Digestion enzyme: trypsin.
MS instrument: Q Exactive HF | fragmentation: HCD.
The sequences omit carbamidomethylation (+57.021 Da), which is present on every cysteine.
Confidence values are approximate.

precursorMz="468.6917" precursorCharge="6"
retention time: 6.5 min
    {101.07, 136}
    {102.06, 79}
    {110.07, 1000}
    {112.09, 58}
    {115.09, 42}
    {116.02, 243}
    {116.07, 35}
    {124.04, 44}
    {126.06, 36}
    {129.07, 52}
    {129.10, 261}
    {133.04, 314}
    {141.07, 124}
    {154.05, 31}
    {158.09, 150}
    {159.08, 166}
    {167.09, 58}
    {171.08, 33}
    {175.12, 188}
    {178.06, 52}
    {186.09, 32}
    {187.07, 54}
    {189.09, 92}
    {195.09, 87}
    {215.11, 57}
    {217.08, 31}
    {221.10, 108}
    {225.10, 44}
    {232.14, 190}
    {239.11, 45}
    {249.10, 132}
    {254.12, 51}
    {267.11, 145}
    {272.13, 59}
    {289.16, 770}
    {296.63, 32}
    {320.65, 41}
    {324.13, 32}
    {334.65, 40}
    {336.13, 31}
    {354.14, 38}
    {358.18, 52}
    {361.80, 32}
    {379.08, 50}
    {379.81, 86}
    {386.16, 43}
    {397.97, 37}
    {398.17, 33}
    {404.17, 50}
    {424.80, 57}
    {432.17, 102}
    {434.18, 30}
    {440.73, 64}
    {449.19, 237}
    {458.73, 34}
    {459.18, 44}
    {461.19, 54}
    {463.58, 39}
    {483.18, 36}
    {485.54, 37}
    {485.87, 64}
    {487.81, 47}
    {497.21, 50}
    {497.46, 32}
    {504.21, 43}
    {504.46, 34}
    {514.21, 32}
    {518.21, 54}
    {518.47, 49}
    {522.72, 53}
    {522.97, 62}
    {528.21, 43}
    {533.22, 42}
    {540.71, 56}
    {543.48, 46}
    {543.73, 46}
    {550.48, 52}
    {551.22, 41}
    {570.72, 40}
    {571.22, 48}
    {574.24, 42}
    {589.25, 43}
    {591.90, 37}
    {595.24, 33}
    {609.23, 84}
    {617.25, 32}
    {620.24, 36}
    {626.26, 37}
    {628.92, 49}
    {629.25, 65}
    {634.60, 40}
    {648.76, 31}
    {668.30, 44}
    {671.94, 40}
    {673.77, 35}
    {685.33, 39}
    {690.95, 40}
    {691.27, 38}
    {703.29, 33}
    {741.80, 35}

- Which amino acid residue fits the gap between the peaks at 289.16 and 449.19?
  Observed 160.03, residue mass 160.03, matched to cysteine (C) with carbamidomethylation.

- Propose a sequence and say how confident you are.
  GEKSEHEHCGHGHQHEHGQCCGGR (confidence 0.99)

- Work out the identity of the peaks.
  101.07 imm. Q | 102.06 imm. E | 110.07 imm. H | 112.09 imm. R-NH3 | 133.04 imm. C(cam) | 158.09 y1-NH3 | 159.08 a2 | 167.09 GH-CO internal | 175.12 y1 | 186.09 GQ internal | 187.07 b2 | 189.09 SE-CO internal | 195.09 GH internal | 215.11 y2-NH3 | 217.08 SE internal | 225.10 y4²⁺ | 232.14 y2 | 239.11 EH-CO internal | 249.10 EH-H2O internal | 267.11 EH internal | 272.13 y3-NH3 | 289.16 y3 | 324.13 EHG internal | 334.65 b6²⁺ | 354.14 y9³⁺ | 386.16 HEH-H2O internal | 404.17 HEH internal | 432.17 y4-NH3 | 449.19 y4 | 461.19 HEHG internal | 483.18 HGQC internal | 609.23 y5 | 626.26 b16³⁺ | 668.30 b6 | 671.94 b17³⁺ | 690.95 b18³⁺ | 741.80 b13²⁺

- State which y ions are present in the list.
  y1, y2, y3, y4, y5 and y9.

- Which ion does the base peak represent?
  The annotation at m/z 110.07 is imm. H, which stands for the immonium ion of histidine.

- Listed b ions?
  b2, b6, b13, b16, b17 and b18.